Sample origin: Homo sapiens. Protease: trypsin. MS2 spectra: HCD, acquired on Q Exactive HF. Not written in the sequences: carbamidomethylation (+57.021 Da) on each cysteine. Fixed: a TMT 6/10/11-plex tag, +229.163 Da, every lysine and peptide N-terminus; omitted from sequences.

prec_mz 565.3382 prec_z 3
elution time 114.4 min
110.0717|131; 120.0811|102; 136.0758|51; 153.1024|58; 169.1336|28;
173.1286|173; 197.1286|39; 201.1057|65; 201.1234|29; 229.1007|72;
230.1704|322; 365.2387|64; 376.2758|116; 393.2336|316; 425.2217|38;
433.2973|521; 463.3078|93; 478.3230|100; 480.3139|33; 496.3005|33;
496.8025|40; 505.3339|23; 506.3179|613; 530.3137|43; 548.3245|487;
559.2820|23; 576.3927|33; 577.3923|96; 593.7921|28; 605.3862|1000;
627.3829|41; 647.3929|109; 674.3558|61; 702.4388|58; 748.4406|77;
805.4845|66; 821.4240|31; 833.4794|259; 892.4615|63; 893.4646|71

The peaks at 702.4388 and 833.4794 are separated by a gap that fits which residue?
It works out to 131.0406, which fits methionine (M) (residue mass 131.0405).

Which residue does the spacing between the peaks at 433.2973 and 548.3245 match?
The gap amounts to 115.0272; the matching residue is aspartate (D) at residue mass 115.0269.

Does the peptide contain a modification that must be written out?
No.

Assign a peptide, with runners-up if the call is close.
1. YIVPMLTVDGK | 0.99

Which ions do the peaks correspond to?
136.0758: Y immonium
169.1336: int VP-CO
173.1286: int TV-CO
197.1286: int VP
201.1057: int PM-CO
201.1234: int TV
229.1007: int PM
230.1704: tag ion
365.2387: a1+
376.2758: y1+
393.2336: b1+
433.2973: y2+
478.3230: a2+
506.3179: b2+
530.3137: y3-H2O+
548.3245: y3+
577.3923: a3+
605.3862: b3+
647.3929: y4+
702.4388: b4+
748.4406: y5+
805.4845: a5+
833.4794: b5+

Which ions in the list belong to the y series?
y1, y2, y3, y4 and y5.

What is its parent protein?
Aldo-keto reductase family 1 member A1 (AKR1A1, P14550), residues 298 to 308.